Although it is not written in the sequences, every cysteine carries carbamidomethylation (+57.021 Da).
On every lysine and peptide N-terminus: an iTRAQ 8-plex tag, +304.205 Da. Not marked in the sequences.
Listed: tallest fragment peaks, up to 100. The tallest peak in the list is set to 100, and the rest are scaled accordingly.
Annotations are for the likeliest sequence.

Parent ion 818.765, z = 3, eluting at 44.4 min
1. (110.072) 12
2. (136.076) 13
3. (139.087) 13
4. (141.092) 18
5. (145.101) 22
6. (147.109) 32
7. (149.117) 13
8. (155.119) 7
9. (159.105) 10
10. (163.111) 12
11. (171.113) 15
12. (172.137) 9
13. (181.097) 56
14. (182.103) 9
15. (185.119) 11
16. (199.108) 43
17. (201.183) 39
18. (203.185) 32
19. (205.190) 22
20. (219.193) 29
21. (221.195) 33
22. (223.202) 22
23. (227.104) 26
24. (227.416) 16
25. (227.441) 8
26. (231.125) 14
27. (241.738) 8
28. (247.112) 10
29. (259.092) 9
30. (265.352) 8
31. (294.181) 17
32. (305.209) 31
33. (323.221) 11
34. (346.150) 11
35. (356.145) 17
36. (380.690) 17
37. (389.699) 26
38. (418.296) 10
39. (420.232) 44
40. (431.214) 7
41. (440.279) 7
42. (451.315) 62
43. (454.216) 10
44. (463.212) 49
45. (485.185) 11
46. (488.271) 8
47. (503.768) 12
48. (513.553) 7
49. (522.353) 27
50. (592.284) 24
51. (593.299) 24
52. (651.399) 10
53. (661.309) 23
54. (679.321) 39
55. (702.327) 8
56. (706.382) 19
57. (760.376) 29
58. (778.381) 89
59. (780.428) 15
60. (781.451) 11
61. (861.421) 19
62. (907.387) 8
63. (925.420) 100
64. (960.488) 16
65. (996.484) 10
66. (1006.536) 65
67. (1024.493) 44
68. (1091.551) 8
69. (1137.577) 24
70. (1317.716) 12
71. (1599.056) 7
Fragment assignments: 451.315 -> y1 +K; 522.353 -> y2 +A; 651.399 -> y3 +E; 780.428 -> y4 +E; 1006.536 -> y6 +PE; 503.768 -> y6^2; 1317.716 -> y9 +PTI; 420.232 -> b1 +N(deam); 592.284 -> b3 +GD; 679.321 -> b4 +S; 778.381 -> b5 +V; 925.420 -> b6 +M(ox); 1024.493 -> b7 +V; 1137.577 -> b8 +L; 661.309 -> b4-18; 760.376 -> b5-18; 861.421 -> b6-64; 960.488 -> b7-64; 356.145 -> int PEE; 485.185 -> int PEEE; 305.209 -> cleaved tag
Proposed peptide: N(deam)GDSVM(ox)VLPTIPEEEAK
Est. probability: 0.98
Lower-ranked matches: none close
Share of listed intensity explained: 46%
Order not shown by the fragments: G2-D3, P9-I11, P12-E13

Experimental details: Taxon: Capra hircus. Sample details: strain: Anhui white goat; material: ovary; itraq mix: prepubertal and pubertal ovaries. Digestion of the proteins employed trypsin. The instrument used was Q Exactive HF.